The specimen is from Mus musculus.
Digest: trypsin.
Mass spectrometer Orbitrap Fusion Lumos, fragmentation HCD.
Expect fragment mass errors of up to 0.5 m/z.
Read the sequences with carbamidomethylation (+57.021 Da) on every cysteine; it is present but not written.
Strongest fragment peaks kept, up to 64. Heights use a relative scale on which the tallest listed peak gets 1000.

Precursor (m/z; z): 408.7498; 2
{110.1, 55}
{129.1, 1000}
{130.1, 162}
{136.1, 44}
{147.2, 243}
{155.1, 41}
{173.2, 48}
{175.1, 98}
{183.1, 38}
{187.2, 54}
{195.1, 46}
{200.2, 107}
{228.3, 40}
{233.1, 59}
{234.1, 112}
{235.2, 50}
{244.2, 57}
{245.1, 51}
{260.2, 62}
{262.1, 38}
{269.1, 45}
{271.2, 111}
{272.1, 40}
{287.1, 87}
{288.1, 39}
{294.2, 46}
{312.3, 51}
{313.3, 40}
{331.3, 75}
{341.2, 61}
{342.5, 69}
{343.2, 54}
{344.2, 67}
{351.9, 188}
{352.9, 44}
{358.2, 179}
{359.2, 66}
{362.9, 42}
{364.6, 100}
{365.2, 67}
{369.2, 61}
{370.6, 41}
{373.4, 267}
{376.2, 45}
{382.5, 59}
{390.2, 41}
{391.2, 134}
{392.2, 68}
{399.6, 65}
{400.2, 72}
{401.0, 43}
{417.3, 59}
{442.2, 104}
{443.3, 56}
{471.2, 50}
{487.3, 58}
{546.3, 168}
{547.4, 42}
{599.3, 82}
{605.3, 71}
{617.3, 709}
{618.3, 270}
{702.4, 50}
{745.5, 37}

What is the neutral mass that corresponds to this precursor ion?
M = (m/z − 1.00728) × 2 = 815.485 Da.

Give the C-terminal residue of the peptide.
K, that is, lysine.

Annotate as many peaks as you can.
147.2 y1 +K, 260.2 y2 +L, 331.3 y3 +A, 546.3 y5 +SQ, 617.3 y6 +A, 745.5 y7 +K, 373.4 y7++, 200.2 b2 +AK, 271.2 b3 +A, 358.2 b4 +S, 129.1 y1-H2O, 442.2 y4-NH3, 599.3 y6-H2O, 183.1 b2-NH3, 341.2 b4-NH3, 547.4 y5 13C, 618.3 y6 13C

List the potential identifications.
#1 AKASQALK	99%